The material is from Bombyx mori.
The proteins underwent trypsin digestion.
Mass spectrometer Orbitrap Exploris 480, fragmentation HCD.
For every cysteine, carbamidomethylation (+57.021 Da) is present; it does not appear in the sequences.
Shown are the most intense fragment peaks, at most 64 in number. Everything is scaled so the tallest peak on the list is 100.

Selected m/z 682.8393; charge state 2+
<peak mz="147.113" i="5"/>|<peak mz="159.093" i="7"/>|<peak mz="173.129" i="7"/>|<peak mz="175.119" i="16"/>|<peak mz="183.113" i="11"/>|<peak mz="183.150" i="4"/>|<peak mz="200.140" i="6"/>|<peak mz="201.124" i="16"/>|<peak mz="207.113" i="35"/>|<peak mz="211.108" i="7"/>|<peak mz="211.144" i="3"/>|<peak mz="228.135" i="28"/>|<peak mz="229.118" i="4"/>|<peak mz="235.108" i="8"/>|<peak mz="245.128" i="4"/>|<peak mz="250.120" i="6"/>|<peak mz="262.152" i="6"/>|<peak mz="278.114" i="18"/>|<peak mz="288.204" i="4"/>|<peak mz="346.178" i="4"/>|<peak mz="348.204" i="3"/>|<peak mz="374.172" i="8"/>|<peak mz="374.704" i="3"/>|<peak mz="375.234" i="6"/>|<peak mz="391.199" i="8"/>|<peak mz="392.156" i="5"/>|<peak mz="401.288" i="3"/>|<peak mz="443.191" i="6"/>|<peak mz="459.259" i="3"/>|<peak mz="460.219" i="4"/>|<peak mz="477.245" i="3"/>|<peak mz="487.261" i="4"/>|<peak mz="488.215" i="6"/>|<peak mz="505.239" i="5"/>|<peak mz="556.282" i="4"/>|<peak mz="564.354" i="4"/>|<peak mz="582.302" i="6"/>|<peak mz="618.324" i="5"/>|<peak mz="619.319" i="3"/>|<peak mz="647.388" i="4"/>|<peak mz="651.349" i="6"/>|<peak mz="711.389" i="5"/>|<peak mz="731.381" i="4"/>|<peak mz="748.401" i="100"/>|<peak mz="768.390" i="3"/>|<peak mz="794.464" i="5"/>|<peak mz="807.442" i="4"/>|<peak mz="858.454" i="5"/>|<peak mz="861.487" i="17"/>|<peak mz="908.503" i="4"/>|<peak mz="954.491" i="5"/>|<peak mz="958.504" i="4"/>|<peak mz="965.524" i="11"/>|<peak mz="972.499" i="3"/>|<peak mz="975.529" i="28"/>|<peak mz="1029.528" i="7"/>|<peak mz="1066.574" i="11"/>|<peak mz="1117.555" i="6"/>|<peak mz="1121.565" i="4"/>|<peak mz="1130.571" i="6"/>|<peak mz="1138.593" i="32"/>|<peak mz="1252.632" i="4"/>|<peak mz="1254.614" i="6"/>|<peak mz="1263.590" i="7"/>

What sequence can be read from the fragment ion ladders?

The precursor sits at m/z 682.8393 with charge 2+, so the neutral mass is 1363.664 Da.

y ladder, starting at 19.018 for water plus a proton, read from the C-terminus:
y1 175.119: +156.101 = R
y2 288.204: +113.085 = L/I
y3 401.288: +113.084 = L/I
y4 564.354: +163.066 = Y
y5 711.389: +147.035 = M(+15.99)
y6 858.454: +147.065 = F
y7 972.499: +114.045 = N
y8 1029.528: +57.029 = G
y9 1130.571: +101.043 = T
Step from the last y ion to MH+: 234.10 = possibly A + Y, or F + S, or H + P (order not shown)

From these steps alone: [gap 234.10]TGNFM[Oxidation]YLLR. L = Leu or Ile.

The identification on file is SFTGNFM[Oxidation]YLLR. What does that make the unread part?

SF weighs 234.100, for the gap of 234.10.
Calculated mass 1363.659 Da; observed 1363.664 Da.

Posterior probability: 0.99
Assigned peaks: 175.119 is y1 | 288.204 is y2 | 401.288 is y3 | 564.354 is y4 | 711.389 is y5 | 858.454 is y6 | 972.499 is y7 | 1029.528 is y8 | 1130.571 is y9 | 235.108 is b2 | 647.388 is y5-64 | 794.464 is y6-64 | 908.503 is y7-64 | 965.524 is y8-64 | 1066.574 is y9-64 | 207.113 is a2
Probable second peptide in the scan: LNYNLPFEISR (2+), giving 228.135 is b2 | 262.152 is y2 | 375.234 is y3 | 391.199 is b3 | 505.239 is b4 | 618.324 is b5 | 651.349 is y5 | 748.401 is y6 | 861.487 is y7 | 975.529 is y8 | 1138.593 is y9 | 1252.632 is y10